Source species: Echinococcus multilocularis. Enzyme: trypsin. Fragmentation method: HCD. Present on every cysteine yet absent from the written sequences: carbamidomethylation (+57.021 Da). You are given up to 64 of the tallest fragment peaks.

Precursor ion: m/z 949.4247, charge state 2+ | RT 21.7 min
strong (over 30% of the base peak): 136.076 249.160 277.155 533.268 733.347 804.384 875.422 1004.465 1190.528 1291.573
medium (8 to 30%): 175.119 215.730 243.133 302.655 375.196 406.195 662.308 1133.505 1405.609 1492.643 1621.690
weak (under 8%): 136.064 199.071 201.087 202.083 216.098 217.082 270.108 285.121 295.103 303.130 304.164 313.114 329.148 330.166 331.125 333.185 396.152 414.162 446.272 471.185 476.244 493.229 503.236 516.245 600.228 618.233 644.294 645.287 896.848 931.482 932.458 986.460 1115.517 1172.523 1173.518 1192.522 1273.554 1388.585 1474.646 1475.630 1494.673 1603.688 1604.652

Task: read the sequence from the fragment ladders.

In neutral form, the 2+ precursor at m/z 949.4247 has a mass of 1896.835 Da.

The y series is read from the C-terminus and starts from water plus a proton (19.018):
y1 175.119: +156.101 = R
y2 304.164: +129.045 = E
y3 375.196: +71.032 = A
y4 476.244: +101.048 = T
y5 533.268: +57.024 = G
y6 662.308: +129.040 = E
y7 733.347: +71.039 = A
y8 804.384: +71.037 = A
y9 875.422: +71.038 = A
y10 1004.465: +129.043 = E
y11 1133.505: +129.040 = E
y12 1190.528: +57.023 = G
y13 1291.573: +101.045 = T
y14 1405.609: +114.036 = N
y15 1492.643: +87.034 = S
y16 1621.690: +129.047 = E
What remains between the final y ion and the whole peptide (MH+)? 276.15 = possibly L/I + Y

b ladder from the N-terminus, baseline proton = 1.007:
b2 277.155: +276.148 = possibly L/I + Y
b3 406.195: +129.040 = E
b4 493.229: +87.034 = S

Putting the steps together: [gap 276.148]ESNTGEEAAAEGTAER. This is not a full sequence.

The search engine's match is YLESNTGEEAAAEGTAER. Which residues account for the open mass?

The gap of 276.148 is YL, calculated 276.147.
Whole peptide: calculated 1896.834 Da, measured 1896.835.

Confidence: 0.99
Explained peaks: 175.12: y1 | 304.16: y2 | 375.20: y3 | 476.24: y4 | 533.27: y5 | 662.31: y6 | 733.35: y7 | 804.38: y8 | 875.42: y9 | 1004.47: y10 | 1133.51: y11 | 1190.53: y12 | 1291.57: y13 | 1405.61: y14 | 1492.64: y15 | 1621.69: y16 | 277.16: b2 | 406.20: b3 | 493.23: b4 | 516.25: y5-NH3 | 644.29: y6-H2O | 645.29: y6-NH3 | 986.46: y10-H2O | 1172.52: y12-H2O | 1273.55: y13-H2O | 1388.59: y14-NH3 | 1474.65: y15-H2O | 1475.63: y15-NH3 | 1603.69: y16-H2O | 1604.65: y16-NH3 | 249.16: a2 | 199.07: internal ES-H2O | 201.09: internal EA | 202.08: internal SN | 216.10: internal NT | 217.08: internal ES | 243.13: internal LE | 285.12: internal SNT-H2O | 303.13: internal SNT | 313.11: internal ESN-H2O | 330.17: internal LES | 331.13: internal ESN | 136.08: immonium Y | 1173.52: y12-H2O 13C